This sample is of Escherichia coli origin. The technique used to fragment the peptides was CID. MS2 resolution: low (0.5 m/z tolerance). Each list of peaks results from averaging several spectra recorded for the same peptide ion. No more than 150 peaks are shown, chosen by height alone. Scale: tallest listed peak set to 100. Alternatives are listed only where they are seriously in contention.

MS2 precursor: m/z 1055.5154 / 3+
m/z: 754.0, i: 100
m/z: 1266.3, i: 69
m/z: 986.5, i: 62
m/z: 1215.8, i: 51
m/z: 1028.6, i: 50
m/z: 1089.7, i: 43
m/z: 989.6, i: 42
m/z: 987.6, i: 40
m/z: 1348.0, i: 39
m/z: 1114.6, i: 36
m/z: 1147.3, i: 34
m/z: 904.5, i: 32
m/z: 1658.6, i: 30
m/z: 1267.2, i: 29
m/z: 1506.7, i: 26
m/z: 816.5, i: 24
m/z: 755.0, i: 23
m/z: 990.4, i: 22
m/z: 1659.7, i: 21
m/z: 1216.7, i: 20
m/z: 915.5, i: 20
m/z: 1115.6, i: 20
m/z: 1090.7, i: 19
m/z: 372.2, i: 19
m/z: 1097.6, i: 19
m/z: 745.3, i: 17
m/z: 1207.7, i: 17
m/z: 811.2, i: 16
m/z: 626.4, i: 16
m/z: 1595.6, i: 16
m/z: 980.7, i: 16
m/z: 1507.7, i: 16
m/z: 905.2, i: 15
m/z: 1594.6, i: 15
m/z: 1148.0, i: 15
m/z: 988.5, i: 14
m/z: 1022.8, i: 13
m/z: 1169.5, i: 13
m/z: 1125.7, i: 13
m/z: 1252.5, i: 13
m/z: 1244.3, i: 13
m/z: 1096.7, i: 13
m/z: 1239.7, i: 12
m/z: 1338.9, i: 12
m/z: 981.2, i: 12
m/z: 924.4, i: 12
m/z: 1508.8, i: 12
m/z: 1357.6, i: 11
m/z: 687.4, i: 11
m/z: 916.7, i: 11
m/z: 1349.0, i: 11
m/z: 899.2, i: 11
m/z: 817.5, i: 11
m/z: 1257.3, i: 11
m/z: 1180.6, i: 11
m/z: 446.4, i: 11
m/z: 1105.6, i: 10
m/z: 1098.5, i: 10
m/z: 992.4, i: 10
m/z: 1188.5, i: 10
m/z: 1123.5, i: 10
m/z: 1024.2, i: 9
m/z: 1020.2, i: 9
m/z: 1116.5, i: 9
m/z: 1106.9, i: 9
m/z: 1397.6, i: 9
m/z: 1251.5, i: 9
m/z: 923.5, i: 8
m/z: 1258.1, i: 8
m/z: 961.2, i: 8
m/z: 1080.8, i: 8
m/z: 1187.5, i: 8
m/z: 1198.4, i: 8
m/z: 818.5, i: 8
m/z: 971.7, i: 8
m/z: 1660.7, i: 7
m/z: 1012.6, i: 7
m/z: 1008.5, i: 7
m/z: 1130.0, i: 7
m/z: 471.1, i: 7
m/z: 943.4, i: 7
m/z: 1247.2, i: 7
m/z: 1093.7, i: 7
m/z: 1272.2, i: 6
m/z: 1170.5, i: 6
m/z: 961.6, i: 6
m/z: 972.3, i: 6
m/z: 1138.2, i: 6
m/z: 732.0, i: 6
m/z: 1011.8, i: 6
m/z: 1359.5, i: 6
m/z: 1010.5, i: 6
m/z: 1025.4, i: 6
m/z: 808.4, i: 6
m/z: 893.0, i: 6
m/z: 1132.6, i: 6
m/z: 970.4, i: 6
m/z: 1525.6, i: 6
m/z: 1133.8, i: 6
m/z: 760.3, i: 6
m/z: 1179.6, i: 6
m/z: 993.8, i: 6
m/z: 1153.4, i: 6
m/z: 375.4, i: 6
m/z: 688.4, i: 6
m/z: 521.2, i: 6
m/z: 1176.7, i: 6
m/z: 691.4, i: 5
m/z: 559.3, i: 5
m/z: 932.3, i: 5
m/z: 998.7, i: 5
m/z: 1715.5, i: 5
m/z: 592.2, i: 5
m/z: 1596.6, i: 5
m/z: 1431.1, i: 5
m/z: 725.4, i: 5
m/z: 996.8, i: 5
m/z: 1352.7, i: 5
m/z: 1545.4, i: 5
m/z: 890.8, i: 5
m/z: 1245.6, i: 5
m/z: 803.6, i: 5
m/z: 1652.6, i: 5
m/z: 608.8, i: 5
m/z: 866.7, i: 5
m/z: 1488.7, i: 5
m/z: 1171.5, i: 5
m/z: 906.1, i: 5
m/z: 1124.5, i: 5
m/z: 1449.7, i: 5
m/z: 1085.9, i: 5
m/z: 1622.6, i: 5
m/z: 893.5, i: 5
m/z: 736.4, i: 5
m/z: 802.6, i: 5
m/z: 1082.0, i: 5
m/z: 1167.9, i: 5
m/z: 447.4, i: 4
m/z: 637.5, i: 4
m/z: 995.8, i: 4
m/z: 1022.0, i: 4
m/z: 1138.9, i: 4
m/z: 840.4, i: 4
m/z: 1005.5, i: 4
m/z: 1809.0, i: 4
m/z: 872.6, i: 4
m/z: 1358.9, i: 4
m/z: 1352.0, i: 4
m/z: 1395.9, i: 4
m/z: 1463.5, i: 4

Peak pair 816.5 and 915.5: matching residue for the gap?
Difference 99.0, in line with valine (V) (residue mass 99.1).

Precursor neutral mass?
3163.524 Da, obtained as 3 × (m/z − 1.00728).

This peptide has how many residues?
A total of 29 residues.

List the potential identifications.
Q(pyro)IM(ox)VYTHDSIGLGEDGPTHQAVEQLASLR
Match probability: 99%

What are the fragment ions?
b3: 372.2
y4: 446.4
b4: 471.1
y5: 559.3
y11^2+: 626.4
y6: 687.4
y6 iso1: 688.4
y14^2+: 754.0
y7: 816.5
y7 iso1: 817.5
y17^2+: 904.5
y8: 915.5
y18^2+: 961.2
b8-NH3: 970.4
y9: 986.5
y9 iso1: 987.6
y19^2+: 989.6
y21^2+: 1089.7
y10-NH3: 1097.6
y10-NH3 iso1: 1098.5
y10: 1114.6
y10 iso1: 1115.6
b21^2+: 1125.7
y22^2+: 1147.3
b10-H2O: 1169.5
b10: 1187.5
y23^2+: 1215.8
b23^2+: 1239.7
y11: 1251.5
y24-H2O^2+: 1257.3
y24^2+: 1266.3
y25^2+: 1348.0
y12: 1352.7
b12: 1357.6
b13-NH3 or y26^2+: 1397.6
y13: 1449.7
y14: 1506.7
y14 iso1: 1507.7
b15: 1658.6
b15 iso1: 1659.7